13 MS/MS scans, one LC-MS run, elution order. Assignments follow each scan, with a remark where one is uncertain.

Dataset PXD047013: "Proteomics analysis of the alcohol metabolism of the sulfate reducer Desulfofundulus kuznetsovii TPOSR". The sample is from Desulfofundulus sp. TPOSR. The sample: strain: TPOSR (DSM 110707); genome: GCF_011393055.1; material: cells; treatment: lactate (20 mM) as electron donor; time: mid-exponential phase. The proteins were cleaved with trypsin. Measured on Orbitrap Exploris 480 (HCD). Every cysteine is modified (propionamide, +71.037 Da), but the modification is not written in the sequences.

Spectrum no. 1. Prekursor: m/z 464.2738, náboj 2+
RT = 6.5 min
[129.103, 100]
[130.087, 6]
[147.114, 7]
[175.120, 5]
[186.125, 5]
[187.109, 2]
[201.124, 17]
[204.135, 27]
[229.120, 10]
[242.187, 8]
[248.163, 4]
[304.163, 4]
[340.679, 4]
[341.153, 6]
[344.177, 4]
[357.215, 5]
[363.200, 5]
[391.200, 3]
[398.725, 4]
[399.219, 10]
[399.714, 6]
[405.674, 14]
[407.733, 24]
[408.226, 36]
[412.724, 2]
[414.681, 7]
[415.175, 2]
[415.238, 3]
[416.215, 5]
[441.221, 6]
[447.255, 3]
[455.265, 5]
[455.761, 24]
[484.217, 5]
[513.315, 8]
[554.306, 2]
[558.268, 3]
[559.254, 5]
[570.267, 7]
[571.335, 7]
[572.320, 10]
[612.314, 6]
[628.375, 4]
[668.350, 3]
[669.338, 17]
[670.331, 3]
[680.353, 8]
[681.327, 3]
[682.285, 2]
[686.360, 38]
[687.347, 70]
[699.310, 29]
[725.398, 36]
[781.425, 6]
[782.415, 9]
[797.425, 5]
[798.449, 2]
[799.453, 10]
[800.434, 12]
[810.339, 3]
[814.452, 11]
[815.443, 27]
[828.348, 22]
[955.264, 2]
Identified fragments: 147.114: y(1) +K, 204.135: y(2) +G, 415.238: y(4) +PN, 571.335: y(5) +R, 686.360: y(6) +D, 814.452: y(7) +K, 407.733: y(7)^2+, 242.187: b(2) +LK, 357.215: b(3) +D, 513.315: b(4) +R, 781.425: b(7) +PNG, 129.103: y(1)-18, 130.087: y(1)-17, 186.125: y(2)-18, 187.109: y(2)-17, 554.306: y(5)-17, 668.350: y(6)-18, 669.338: y(6)-17, 797.425: y(7)-17, 398.725: y(7)-18^2+, 399.219: y(7)-17^2+, 455.265: precursor-18^2+, 455.761: precursor-17^2+
First choice: LKDRPNGK
How sure: very high
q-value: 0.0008

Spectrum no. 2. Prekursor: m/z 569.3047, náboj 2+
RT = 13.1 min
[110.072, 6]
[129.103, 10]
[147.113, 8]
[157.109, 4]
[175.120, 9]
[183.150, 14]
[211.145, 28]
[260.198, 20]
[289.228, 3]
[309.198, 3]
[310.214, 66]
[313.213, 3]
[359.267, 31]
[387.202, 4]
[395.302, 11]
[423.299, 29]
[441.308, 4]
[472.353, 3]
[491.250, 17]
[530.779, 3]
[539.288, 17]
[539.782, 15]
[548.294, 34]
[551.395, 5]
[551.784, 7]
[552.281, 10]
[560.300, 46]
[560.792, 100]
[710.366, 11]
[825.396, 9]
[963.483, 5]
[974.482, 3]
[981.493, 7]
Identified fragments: 175.120: y(1) +R, 710.366: y(5), 825.396: y(6) +D, 981.493: y(7) +R, 491.250: y(7)^2+, 313.213: b(2) +RR, 963.483: b(7), 157.109: y(1)-18, 560.300: precursor-18^2+, 560.792: precursor-17^2+
First choice: RRDYMLQR
How sure: high
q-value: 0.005

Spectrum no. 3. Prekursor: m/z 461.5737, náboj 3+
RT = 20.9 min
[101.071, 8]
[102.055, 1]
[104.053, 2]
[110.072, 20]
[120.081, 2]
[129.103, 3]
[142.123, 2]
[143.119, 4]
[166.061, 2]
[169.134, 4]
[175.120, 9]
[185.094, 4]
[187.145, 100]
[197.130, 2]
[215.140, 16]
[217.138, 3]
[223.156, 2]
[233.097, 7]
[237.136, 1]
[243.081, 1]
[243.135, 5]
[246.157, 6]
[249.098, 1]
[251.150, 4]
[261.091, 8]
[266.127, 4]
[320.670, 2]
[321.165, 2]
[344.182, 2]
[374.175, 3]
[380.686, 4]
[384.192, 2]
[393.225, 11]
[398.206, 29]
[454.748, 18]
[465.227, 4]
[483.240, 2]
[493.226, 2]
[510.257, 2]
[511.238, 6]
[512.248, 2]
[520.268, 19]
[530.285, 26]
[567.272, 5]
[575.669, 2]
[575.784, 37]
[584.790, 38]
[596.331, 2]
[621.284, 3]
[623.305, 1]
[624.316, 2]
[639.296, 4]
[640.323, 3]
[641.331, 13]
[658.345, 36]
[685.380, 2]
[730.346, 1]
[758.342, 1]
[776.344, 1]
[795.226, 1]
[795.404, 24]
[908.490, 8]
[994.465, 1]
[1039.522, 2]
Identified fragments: 175.120: y(1) +R, 246.157: y(2) +A, 393.225: y(3) +F, 530.285: y(4) +H, 658.345: y(5) +Q, 795.404: y(6) +H, 398.206: y(6)^2+, 908.490: y(7) +L, 454.748: y(7)^2+, 1039.522: y(8) +M, 520.268: y(8)^2+, 584.790: y(9)^2+ +E, 641.331: y(10)^2+ +L, 215.140: b(2) +TL, 344.182: b(3) +E, 321.165: y(5)-17^2+, 575.784: y(9)-18^2+, 197.130: b(2)-18, 187.145: a(2), 223.156: int LH-28, 233.097: int EM-28, 243.081: int EM-18, 243.135: int LE, 251.150: int LH, 261.091: int EM, 266.127: int HQ, 374.175: int LEM, 511.238: int EMLH, 101.071: Q immonium, 102.055: E immonium, 104.053: M immonium, 110.072: H immonium, 120.081: F immonium
First choice: TLEMLHQHFAR
How sure: very high
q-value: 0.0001

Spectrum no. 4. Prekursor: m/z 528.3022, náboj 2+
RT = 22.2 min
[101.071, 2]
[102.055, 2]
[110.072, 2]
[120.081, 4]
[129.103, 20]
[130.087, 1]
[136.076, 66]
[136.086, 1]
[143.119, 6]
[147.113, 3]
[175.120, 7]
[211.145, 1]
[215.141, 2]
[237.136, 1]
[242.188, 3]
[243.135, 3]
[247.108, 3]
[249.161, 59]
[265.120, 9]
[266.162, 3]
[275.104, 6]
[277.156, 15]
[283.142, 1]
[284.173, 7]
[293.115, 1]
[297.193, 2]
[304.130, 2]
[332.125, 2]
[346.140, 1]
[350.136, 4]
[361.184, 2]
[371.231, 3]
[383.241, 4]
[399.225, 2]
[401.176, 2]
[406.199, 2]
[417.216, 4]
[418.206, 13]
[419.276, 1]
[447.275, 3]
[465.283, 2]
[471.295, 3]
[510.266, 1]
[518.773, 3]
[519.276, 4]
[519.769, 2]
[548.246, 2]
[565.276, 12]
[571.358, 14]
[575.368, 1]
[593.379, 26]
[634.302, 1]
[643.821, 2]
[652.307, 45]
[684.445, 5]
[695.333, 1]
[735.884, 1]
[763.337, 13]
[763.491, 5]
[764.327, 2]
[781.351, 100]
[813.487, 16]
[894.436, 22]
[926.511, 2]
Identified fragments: 147.113: y(1) +K, 284.173: y(2) +H, 383.241: y(3) +V, 593.379: y(5) +PI, 297.193: y(5)^2+, 763.491: y(7) +GI, 293.115: b(2) +EY, 350.136: b(3) +G, 129.103: y(1)-18, 130.087: y(1)-17, 266.162: y(2)-18, 275.104: b(2)-18, 332.125: b(3)-18, 102.055: a(1), 265.120: a(2), 447.275: int PIVH, 110.072: H immonium, 136.076: Y immonium
First choice: EYGIPIVHK
How sure: very high
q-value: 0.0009
Probably co-isolated: LKELPVSLR (2+, m/z 527.84): 175.120: y(1), 242.188: b(2), 371.231: b(3), 571.358: y(5), 684.445: y(6), 813.487: y(7)

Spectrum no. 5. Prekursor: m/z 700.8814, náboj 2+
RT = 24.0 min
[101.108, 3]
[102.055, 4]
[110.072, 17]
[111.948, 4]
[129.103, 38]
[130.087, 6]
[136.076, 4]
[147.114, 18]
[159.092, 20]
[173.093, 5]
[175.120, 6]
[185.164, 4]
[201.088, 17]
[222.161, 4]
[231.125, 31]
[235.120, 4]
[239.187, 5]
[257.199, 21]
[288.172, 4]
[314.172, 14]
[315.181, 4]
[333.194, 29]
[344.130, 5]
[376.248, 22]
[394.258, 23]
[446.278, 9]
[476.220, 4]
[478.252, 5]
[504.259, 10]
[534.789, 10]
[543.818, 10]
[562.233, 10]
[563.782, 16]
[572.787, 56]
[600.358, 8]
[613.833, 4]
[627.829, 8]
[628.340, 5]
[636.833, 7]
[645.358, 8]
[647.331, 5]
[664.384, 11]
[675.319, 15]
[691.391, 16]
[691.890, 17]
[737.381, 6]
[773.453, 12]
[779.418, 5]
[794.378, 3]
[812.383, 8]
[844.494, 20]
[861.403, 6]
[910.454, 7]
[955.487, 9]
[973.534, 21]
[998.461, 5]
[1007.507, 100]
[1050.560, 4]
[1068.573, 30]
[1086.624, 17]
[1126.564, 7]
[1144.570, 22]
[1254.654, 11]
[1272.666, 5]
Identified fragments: 147.114: y(1) +K, 333.194: y(2) +W, 446.278: y(3) +L, 664.384: y(5) +FA, 779.418: y(6) +D, 910.454: y(7) +M, 1007.507: y(8) +P, 504.259: y(8)^2+, 1144.570: y(9) +H, 572.787: y(9)^2+, 1272.666: y(10) +K, 636.833: y(10)^2+, 257.199: b(2) +KK, 394.258: b(3) +H, 737.381: b(6) +PMD, 955.487: b(8) +FA, 478.252: b(8)^2+, 1068.573: b(9) +L, 534.789: b(9)^2+, 1254.654: b(10) +W, 627.829: b(10)^2+, 129.103: y(1)-18, 130.087: y(1)-17, 315.181: y(2)-18, 1126.564: y(9)-18, 563.782: y(9)-18^2+, 239.187: b(2)-18, 376.248: b(3)-18, 1050.560: b(9)-18, 101.108: a(1), 235.120: int HP, 344.130: int PMD, 562.233: int PMDFA, 675.319: int PMDFAL, 110.072: H immonium, 159.092: W immonium
First choice: KKHPMDFALWK
How sure: very high
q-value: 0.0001
Probably co-isolated: EAILEAKEEVLR (2+, m/z 700.40): 175.120: y(1), 201.088: b(2), 314.172: b(3), 645.358: y(5), 773.453: y(6), 844.494: y(7), 973.534: y(8), 1086.624: y(9)

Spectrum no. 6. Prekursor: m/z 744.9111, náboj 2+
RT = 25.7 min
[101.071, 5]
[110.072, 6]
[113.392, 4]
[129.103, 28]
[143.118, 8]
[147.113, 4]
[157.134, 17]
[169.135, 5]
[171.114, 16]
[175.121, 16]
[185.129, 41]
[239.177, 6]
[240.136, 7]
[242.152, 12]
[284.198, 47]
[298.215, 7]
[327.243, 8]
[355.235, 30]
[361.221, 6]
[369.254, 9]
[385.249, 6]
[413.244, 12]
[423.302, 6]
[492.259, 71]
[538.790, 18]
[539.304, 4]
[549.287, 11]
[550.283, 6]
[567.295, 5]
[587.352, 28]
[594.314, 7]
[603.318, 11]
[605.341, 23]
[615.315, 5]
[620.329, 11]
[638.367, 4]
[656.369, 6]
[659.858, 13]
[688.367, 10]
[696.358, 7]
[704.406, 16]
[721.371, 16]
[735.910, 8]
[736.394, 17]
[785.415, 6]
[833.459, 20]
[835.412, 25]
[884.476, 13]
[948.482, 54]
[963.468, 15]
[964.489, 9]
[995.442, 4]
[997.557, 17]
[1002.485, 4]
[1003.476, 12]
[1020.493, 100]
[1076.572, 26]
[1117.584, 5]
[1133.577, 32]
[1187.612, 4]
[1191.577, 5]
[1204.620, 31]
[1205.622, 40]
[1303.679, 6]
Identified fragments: 175.121: y(1) +R, 492.259: y(4) +PYG, 605.341: y(5) +I, 704.406: y(6) +V, 833.459: y(7) +E, 948.482: y(8) +D, 1076.572: y(9) +K, 538.790: y(9)^2+, 1205.622: y(10) +E, 603.318: y(10)^2+, 659.858: y(11)^2+ +L, 688.367: y(12)^2+ +G, 171.114: b(2) +LG, 284.198: b(3) +L, 413.244: b(4) +E, 656.369: b(6) +KD, 785.415: b(7) +E, 884.476: b(8) +V, 997.557: b(9) +I, 1187.612: y(10)-18, 594.314: y(10)-18^2+, 539.304: b(10)-17^2+, 620.329: b(11)-18^2+, 143.118: a(2), 385.249: a(4), 735.910: precursor-18^2+, 736.394: precursor-17^2+
First choice: LGLEKDEVIPYGR
How sure: very high
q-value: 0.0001
Probably co-isolated: IAVALGQNTAGMSVR (2+, m/z 744.41): 185.129: b(2), 355.235: b(4), 361.221: y(3), 549.287: y(5), 721.371: y(7), 835.412: y(8), 963.468: y(9), 1020.493: y(10), 1133.577: y(11), 1204.620: y(12), 1303.679: y(13)

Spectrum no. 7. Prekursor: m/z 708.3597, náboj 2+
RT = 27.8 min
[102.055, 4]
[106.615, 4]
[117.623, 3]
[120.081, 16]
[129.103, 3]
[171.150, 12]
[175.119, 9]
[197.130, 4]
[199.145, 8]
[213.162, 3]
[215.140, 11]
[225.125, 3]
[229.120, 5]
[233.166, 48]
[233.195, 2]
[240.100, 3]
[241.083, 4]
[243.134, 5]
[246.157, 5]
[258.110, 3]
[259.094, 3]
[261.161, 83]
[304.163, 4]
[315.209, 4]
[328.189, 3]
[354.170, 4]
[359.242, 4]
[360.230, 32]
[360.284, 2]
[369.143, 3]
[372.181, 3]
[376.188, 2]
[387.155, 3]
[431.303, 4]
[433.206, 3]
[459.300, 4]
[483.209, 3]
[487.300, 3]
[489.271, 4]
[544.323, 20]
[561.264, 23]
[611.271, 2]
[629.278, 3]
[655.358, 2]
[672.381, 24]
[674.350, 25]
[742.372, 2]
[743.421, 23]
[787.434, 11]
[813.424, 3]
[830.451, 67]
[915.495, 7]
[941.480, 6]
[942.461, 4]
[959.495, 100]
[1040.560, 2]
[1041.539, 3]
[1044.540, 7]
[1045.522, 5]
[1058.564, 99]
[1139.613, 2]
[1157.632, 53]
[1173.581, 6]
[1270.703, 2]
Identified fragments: 175.119: y(1) +R, 304.163: y(2) +E, 433.206: y(3) +E, 561.264: y(5) +GA, 674.350: y(6) +L, 787.434: y(7) +I, 915.495: y(8) +Q, 1044.540: y(9) +E, 1173.581: y(10) +E, 243.134: b(2) +EL, 372.181: b(3) +E, 629.278: b(5) +EQ, 742.372: b(6) +I, 225.125: b(2)-18, 354.170: b(3)-18, 483.209: b(4)-18, 611.271: b(5)-18, 102.055: a(1), 215.140: a(2)
First choice: ELEEQILGAEER
How sure: very high
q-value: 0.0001

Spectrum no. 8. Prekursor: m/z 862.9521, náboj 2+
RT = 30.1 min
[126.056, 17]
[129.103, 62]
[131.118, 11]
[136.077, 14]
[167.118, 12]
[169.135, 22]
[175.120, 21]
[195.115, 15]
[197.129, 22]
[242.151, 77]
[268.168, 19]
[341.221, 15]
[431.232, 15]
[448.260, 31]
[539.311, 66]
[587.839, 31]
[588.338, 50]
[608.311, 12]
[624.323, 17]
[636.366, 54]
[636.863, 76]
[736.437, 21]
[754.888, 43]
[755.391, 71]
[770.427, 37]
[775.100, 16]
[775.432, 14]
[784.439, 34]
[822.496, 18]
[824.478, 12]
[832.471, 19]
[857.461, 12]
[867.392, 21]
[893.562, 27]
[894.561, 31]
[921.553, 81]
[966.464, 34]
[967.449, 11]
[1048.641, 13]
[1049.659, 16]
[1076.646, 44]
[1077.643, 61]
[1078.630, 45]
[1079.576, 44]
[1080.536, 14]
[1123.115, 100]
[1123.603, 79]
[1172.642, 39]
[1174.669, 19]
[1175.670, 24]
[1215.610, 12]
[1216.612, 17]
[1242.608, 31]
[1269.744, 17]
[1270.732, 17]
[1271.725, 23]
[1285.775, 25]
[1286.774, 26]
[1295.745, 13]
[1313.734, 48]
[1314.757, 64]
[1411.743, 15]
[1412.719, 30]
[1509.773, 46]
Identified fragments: 175.120: y(1) +R, 867.392: y(7), 966.464: y(8) +V, 1242.608: y(10) +YL, 1412.719: y(12) +VA, 1509.773: y(13) +P, 755.391: y(13)^2+, 136.077: Y immonium
First choice: SKPVAYLVDAETFER
How sure: high
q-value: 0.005

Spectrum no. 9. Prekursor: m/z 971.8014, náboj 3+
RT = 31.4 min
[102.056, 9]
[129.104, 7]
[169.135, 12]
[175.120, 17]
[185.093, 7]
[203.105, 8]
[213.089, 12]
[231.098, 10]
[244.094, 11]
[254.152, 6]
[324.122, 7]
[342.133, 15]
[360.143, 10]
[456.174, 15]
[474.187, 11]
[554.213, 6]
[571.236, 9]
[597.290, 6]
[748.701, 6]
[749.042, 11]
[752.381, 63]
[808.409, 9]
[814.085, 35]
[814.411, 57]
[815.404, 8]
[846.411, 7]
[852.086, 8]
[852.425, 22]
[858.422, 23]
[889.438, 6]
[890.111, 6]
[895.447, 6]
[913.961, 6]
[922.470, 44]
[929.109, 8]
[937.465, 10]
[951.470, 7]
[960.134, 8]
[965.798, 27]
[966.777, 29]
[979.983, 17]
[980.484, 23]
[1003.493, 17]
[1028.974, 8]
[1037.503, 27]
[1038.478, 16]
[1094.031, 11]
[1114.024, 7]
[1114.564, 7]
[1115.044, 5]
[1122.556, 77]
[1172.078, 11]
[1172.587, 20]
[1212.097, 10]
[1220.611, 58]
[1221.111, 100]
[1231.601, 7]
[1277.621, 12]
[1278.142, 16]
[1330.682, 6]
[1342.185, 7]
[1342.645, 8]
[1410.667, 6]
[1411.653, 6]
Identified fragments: 175.120: y(1) +R, 752.381: y(10)^2+, 858.422: y(12)^2+ +PD, 922.470: y(13)^2+ +K, 979.983: y(14)^2+ +D, 1037.503: y(15)^2+ +D, 1094.031: y(16)^2+ +I, 1122.556: y(17)^2+ +G, 1172.078: y(18)^2+ +V, 1220.611: y(19)^2+ +P, 1277.621: y(20)^2+ +N, 852.086: y(20)^3+, 231.098: b(2) +ET, 360.143: b(3) +E, 474.187: b(4) +N, 571.236: b(5) +P, 1410.667: b(13), 913.961: y(13)-17^2+, 1028.974: y(15)-17^2+, 1114.024: y(17)-17^2+, 1212.097: y(19)-17^2+, 213.089: b(2)-18, 342.133: b(3)-18, 456.174: b(4)-18, 554.213: b(5)-17, 102.056: a(1), 203.105: a(2), 965.798: precursor-18^3+, 244.094: int EN, 254.152: int PVG, 597.290: int PVGIDD, 852.425: y(20)^3+ 13C, 980.484: y(14)^2+ 13C, 1172.587: y(18)^2+ 13C, 1221.111: y(19)^2+ 13C
First choice: ETENPVGIDDKPDQRYWWMQLHR
How sure: very high
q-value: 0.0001

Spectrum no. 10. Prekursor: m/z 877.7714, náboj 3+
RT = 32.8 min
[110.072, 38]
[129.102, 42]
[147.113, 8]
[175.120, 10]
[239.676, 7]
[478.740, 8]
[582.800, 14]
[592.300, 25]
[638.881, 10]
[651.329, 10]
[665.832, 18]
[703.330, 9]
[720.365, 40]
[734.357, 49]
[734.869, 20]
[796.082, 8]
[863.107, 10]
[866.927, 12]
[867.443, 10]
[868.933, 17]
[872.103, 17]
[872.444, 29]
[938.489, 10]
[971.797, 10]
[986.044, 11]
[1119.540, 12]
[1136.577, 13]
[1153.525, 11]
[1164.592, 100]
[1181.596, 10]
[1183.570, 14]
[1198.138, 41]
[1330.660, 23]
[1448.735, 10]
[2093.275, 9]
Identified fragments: 175.120: y(1) +R, 938.489: y(8), 1164.592: y(10) +PE, 582.800: y(10)^2+, 651.329: y(11)^2+ +H, 1448.735: y(12) +F, 866.927: y(15)^2+ +GVQ, 478.740: b(8)^2+, 1183.570: b(10) +VQ, 592.300: b(10)^2+, 1330.660: b(11) +F, 665.832: b(11)^2+, 734.357: b(12)^2+ +H, 720.365: y(6)-18, 872.103: precursor-17^3+, 110.072: H immonium, 872.444: precursor-17^3+ 13C
First choice: HREFTVEGVQFHPESILTEYGR
How sure: high
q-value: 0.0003

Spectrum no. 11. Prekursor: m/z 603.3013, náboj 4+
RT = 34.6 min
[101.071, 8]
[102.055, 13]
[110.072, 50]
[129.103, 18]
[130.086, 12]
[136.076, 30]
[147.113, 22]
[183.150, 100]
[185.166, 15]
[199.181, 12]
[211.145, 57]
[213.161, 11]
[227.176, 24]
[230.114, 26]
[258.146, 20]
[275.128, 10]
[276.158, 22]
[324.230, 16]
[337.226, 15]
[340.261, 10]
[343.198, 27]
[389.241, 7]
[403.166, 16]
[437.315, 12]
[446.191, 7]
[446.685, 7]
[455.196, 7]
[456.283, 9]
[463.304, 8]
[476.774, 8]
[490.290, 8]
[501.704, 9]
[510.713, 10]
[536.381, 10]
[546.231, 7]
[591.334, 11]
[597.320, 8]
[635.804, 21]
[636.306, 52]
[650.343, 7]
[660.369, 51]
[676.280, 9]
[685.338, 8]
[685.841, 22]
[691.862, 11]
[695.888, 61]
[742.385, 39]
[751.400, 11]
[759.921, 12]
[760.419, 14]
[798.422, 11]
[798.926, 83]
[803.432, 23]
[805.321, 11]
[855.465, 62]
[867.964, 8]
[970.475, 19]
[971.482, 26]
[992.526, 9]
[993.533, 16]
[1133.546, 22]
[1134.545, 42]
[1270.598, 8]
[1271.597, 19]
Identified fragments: 660.369: y(11)^2+, 695.888: y(12)^2+ +A, 759.921: y(13)^2+ +Q, 803.432: y(14)^2+ +S, 867.964: y(15)^2+ +E, 275.128: b(2) +HH, 676.280: b(6), 805.321: b(7) +E, 403.166: b(7)^2+, 446.685: b(8)^2+ +S, 510.713: b(9)^2+ +Q, 546.231: b(10)^2+ +A, 751.400: y(13)-17^2+, 501.704: b(9)-18^2+, 101.071: Q immonium, 102.055: E immonium, 110.072: H immonium, 760.419: y(13)^2+ 13C
First choice: HHGQSEESQALGQEIVAFMRR
How sure: low
Other possibilities: HHGQSEESQAIGQEIVAFMRR [low]
Leucine and isoleucine cannot be told apart here.

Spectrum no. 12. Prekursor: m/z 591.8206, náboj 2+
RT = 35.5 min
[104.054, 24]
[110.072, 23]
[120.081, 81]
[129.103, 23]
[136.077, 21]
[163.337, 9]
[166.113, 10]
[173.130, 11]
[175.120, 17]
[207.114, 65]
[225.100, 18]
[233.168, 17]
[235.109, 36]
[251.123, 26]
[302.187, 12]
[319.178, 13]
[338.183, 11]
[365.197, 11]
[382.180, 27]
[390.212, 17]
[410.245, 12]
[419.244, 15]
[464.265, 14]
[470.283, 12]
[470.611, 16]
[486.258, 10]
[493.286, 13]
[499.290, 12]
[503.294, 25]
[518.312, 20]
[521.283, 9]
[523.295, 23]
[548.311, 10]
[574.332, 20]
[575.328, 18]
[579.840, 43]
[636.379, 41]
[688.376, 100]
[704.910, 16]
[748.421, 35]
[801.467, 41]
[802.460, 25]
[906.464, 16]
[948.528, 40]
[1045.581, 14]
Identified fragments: 175.120: y(1) +R, 319.178: y(3) +GS, 390.212: y(4) +A, 503.294: y(5) +L, 574.332: y(6) +A, 688.376: y(7) +N, 801.467: y(8) +I, 948.528: y(9) +F, 548.311: y(10)^2+ +F, 235.109: b(2) +SF, 382.180: b(3) +F, 486.258: y(5)-17, 207.114: a(2), 120.081: F immonium
First choice: SFFINALAGSR
How sure: very high
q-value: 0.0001

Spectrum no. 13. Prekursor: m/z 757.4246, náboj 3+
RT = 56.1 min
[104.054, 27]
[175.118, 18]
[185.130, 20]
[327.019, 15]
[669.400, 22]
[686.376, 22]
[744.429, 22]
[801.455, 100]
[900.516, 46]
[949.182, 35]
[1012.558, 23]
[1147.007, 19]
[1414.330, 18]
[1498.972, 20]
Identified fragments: 175.118: y(1) +R, 744.429: y(6), 801.455: y(7) +G, 900.516: y(8) +V, 686.376: y(12)^2+, 1012.558: b(9), 104.054: M immonium
First choice: VDVQKLDTLMNLVGELVIDR
How sure: high
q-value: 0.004